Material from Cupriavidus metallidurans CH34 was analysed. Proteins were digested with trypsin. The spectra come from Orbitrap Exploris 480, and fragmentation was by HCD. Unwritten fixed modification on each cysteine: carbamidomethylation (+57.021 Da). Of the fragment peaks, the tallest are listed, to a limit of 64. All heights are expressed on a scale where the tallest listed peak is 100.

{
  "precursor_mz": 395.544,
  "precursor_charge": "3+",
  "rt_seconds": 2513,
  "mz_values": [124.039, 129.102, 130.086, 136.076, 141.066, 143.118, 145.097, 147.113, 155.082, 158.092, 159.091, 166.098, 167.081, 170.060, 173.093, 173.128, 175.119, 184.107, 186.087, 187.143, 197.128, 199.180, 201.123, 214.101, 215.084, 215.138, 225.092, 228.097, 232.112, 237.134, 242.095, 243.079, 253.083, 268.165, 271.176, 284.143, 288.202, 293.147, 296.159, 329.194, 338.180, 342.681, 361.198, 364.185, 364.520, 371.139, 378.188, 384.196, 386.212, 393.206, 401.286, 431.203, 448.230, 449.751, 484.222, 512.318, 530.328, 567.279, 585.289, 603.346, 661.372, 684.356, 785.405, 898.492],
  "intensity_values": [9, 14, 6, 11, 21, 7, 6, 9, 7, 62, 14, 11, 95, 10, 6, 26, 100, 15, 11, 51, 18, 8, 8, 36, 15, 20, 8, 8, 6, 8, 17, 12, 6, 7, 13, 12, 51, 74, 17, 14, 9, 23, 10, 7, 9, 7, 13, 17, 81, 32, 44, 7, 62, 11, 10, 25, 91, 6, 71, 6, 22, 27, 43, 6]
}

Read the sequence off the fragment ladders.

The precursor sits at m/z 395.544 with charge 3+, so the neutral mass is 1183.610 Da.

y ladder (C-terminus first), start = water + proton (19.018):
y1 175.119: +156.101 = R
y2 361.198: +186.079 = W
y3 448.230: +87.032 = S
y4 585.289: +137.059 = H
y5 684.356: +99.067 = V
y6 785.405: +101.049 = T
y7 898.492: +113.087 = L/I
Going from the last y ion to the whole peptide (MH+): 286.13 = a gap, not read here

These singly charged ions give only part of the sequence: <286.13>LTVHSWR. L = Leu or Ile.

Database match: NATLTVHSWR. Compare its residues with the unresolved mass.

286.13 = NAT (calculated 286.128)
The peptide's calculated mass is 1183.610 Da.

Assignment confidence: 99%
Peak assignments: 175.119 -> y1, 361.198 -> y2, 448.230 -> y3, 585.289 -> y4, 293.147 -> y4^2, 684.356 -> y5, 342.681 -> y5^2, 785.405 -> y6, 393.206 -> y6^2, 898.492 -> y7, 449.751 -> y7^2, 186.087 -> b2, 431.203 -> y3-17, 567.279 -> y4-18, 284.143 -> y4-18^2, 384.196 -> y6-18^2, 158.092 -> a2, 338.180 -> int. TVH, 159.091 -> imm W